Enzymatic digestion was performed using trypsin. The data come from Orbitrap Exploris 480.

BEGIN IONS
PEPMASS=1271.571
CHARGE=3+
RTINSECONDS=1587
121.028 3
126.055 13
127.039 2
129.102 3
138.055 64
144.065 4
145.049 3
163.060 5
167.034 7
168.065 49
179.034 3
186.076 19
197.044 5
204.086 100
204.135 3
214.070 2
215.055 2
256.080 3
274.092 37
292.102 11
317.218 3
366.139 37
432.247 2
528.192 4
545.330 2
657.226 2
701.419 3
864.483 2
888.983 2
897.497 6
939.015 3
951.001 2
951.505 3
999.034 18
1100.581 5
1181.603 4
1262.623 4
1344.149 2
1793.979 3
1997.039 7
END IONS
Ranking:
1. IISKNC[Carbamidomethyl]TLYGVLDIGK plus an N-glycan near 2019 Da; its composition is open (high)
Measured neutral mass: 3811.691 Da
Ion assignments:
- 204.086: HexNAc
- 138.055: HexNAc fragment
- 168.065: HexNAc-2H2O
- 274.092: NeuAc-H2O
- 366.139: HexHexNAc
- 186.076: HexNAc-H2O
- 999.034: Y1(2+)
- 292.102: NeuAc
- 897.497: Y0(2+)
- 1100.581: Y2(2+)
- 528.192: Hex2HexNAc
- 1181.603: Y3(2+)
- 1262.623: Y4(2+)
- 144.065: HexNAc fragment
- 317.218: y3
- 701.419: y7
- 1793.979: Y0
- 204.135: y2
- 129.102: y1-18
- 864.483: y8
- 432.247: y4
- 545.330: y5